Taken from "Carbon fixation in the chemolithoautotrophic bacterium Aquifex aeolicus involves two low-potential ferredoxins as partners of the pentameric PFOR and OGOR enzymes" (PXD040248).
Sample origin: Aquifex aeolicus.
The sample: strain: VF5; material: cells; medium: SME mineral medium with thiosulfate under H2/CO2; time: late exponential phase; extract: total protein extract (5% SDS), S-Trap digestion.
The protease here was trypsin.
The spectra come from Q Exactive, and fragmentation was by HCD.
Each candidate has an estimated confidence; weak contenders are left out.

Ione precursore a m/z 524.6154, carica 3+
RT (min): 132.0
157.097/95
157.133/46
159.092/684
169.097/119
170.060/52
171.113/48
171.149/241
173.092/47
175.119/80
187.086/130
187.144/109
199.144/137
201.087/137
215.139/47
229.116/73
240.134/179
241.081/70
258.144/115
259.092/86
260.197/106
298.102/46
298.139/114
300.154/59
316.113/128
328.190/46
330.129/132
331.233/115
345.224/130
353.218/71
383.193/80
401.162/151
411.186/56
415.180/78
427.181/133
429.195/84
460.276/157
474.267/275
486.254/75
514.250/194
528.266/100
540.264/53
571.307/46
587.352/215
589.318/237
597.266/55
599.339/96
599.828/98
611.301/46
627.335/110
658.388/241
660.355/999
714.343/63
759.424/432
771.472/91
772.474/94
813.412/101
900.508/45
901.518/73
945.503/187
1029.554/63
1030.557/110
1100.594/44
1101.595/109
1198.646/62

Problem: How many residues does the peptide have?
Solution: Number of residues: 14.

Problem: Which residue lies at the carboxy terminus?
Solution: K = lysine.

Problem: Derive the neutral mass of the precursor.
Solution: M = (m/z − 1.00728) × 3 = 1570.824 Da.

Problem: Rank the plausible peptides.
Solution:
  VVEEGIWVAEEALK (high, 99%)

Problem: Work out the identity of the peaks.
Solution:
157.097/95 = n/a
157.133/46 = n/a
159.092/684 = imm(W)
169.097/119 = n/a
170.060/52 = n/a
171.113/48 = internal-GI
171.149/241 = a2
173.092/47 = internal-AE-CO
175.119/80 = n/a
187.086/130 = n/a
187.144/109 = n/a
199.144/137 = b2
201.087/137 = internal-AE
215.139/47 = n/a
229.116/73 = internal-VE
240.134/179 = n/a
241.081/70 = internal-EE-H2O
258.144/115 = n/a
259.092/86 = internal-EE
260.197/106 = y2
298.102/46 = internal-EEG-H2O
298.139/114 = n/a
300.154/59 = internal-EGI
316.113/128 = internal-EEG
328.190/46 = b3
330.129/132 = internal-AEE
331.233/115 = y3
345.224/130 = n/a
353.218/71 = n/a
383.193/80 = n/a
401.162/151 = n/a
411.186/56 = n/a
415.180/78 = internal-VEEG
427.181/133 = n/a
429.195/84 = internal-EEGI
460.276/157 = y4
474.267/275 = n/a
486.254/75 = a5
514.250/194 = b5
528.266/100 = n/a
540.264/53 = n/a
571.307/46 = y5-H2O
587.352/215 = n/a
589.318/237 = y5
597.266/55 = n/a
599.339/96 = a6
599.828/98 = n/a
611.301/46 = n/a
627.335/110 = b6
658.388/241 = n/a
660.355/999 = y6
714.343/63 = n/a
759.424/432 = y7
771.472/91 = n/a
772.474/94 = n/a
813.412/101 = b7
900.508/45 = n/a
901.518/73 = n/a
945.503/187 = y8
1029.554/63 = n/a
1030.557/110 = n/a
1100.594/44 = n/a
1101.595/109 = n/a
1198.646/62 = n/a
Another precursor seems to contribute: GVTIPAEELAIEVAR (3+), giving b2 157.097, y1 175.119, b3 258.144, y3 345.224, y4 474.267, y5 587.352, y6 658.388, y7 771.472, y8 900.508, y9 1029.554, y10 1100.594